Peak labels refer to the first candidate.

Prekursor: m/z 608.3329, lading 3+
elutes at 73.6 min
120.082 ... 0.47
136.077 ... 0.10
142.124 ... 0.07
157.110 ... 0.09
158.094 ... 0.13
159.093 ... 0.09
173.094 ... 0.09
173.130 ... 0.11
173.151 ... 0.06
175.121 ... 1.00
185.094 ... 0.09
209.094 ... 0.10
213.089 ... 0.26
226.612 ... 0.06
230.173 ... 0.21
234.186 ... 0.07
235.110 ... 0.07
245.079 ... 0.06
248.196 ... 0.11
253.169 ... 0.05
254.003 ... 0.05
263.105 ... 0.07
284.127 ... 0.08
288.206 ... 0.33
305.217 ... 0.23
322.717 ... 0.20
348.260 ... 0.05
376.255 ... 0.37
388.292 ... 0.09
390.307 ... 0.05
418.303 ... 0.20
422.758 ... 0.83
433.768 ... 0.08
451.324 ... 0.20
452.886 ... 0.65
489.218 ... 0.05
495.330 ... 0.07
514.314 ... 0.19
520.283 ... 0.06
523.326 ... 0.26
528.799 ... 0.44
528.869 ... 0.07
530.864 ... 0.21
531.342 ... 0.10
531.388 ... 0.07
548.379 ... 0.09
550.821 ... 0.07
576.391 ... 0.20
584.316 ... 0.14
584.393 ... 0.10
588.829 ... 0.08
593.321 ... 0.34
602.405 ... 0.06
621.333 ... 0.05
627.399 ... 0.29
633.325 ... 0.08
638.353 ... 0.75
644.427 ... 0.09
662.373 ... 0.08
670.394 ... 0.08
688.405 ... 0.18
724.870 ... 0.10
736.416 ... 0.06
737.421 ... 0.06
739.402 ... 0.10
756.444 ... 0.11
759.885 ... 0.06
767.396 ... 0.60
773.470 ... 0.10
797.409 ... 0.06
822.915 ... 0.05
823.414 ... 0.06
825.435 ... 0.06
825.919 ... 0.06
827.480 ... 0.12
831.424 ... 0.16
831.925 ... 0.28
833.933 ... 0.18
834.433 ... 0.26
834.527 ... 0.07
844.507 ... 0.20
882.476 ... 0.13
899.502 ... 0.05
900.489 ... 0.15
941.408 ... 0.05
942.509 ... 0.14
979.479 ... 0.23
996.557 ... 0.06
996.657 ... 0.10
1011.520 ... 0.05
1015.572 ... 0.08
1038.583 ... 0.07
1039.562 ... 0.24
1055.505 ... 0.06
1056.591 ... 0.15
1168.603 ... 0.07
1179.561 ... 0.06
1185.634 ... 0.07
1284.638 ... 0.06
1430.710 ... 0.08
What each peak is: y1 (175.121); y4 (531.342); y5 (644.427); y5^2 (322.717); y6 (773.470); y7 (844.507); y7^2 (422.758); y9 (1056.591); y9^2 (528.799); y10 (1185.634); y10^2 (593.321); b1 (376.255); b2 (523.326); b3 (638.353); b4 (767.396); b6 (979.479); b8 (1179.561); y1-H2O (157.110); y1-NH3 (158.094); y4-NH3 (514.314); y5-NH3 (627.399); y6-NH3 (756.444); y7-NH3 (827.480); y8-NH3 (942.509); y9-H2O (1038.583); y9-NH3 (1039.562); y9-NH3^2 (520.283); y10-NH3 (1168.603); y10-H2O^2 (584.316); y12-NH3 (1430.710); a1 (348.260); a2 (495.330); a4 (739.402); PD-CO internal (185.094); PD internal (213.089); FD-CO internal (235.110); DE internal (245.079); FD internal (263.105); PDA internal (284.127); imm. F (120.082); whole tag (305.217)
Best match: (tmtpro)-AFDEPDAELSIRR
Confidence: 99%
PTMs: a TMTpro tag on the N-terminus
Cleavages seen: 9 of 12
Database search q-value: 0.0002
Organism: Mus musculus
Order taken from the database: P5-D6, S10-R12

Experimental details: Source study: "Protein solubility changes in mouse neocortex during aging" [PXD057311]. Sample organism: Mus musculus. Recorded for this sample: run type: fraction series; material: neocortex; fraction: basic pH fraction 42. Proteins were cut into peptides with trypsin. Data were collected with HCD fragmentation on Orbitrap Exploris 480.